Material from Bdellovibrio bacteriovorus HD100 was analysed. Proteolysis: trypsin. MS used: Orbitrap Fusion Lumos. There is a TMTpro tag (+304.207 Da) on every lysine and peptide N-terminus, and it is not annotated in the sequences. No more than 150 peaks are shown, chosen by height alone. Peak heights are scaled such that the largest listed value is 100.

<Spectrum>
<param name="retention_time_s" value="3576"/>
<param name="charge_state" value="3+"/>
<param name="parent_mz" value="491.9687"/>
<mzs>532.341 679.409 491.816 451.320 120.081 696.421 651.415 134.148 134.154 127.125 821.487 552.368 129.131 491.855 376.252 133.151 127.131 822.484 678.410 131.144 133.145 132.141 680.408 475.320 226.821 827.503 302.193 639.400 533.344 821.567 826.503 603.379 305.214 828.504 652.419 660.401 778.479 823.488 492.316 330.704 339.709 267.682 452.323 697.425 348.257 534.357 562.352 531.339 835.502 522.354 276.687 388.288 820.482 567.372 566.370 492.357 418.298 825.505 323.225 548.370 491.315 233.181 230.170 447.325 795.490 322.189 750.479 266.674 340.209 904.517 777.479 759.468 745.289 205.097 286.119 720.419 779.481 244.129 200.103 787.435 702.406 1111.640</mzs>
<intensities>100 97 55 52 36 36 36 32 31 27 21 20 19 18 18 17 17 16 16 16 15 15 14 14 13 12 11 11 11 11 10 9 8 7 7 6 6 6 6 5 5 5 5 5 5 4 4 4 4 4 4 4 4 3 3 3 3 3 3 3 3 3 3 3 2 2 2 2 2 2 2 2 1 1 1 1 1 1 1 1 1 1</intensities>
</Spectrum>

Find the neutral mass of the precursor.
Result 1472.884 Da; calc: (m/z − 1.00728) × 3.

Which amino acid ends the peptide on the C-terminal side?
Residue: lysine (K).

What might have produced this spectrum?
{"AVGFVGSTK": "99%"}

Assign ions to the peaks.
120.081: imm F | 127.125: reporter ion | 127.131: reporter ion | 129.131: reporter ion | 131.144: reporter ion | 132.141: reporter ion | 133.145: reporter ion | 133.151: reporter ion | 134.148: reporter ion | 134.154: reporter ion | 205.097: internal-GF | 244.129: internal-VGS | 267.682: y(2)-H2O(2+) | 276.687: y(2)(2+) | 305.214: intact tag | 339.709: y(4)-H2O(2+) | 340.209: y(4)-H2O(2+) 13C | 348.257: a(1) | 376.252: b(1) | 447.325: a(2) | 451.320: y(1) | 452.323: y(1) 13C | 475.320: b(2) | 532.341: b(3) | 533.344: b(3) 13C | 534.357: y(2)-H2O | 552.368: y(2) | 639.400: y(3) | 651.415: a(4) | 652.419: a(4) 13C | 678.410: y(4)-H2O | 679.409: b(4) | 680.408: b(4) 13C | 696.421: y(4) | 697.425: y(4) 13C | 750.479: a(5) | 777.479: y(5)-H2O | 778.479: b(5) | 779.481: b(5) 13C | 795.490: y(5) | 835.502: b(6) | 904.517: b(7)-H2O

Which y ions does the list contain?
y1, y2, y3, y4 and y5.

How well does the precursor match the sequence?
The expected m/z is 491.9689, making the error -0.4 ppm.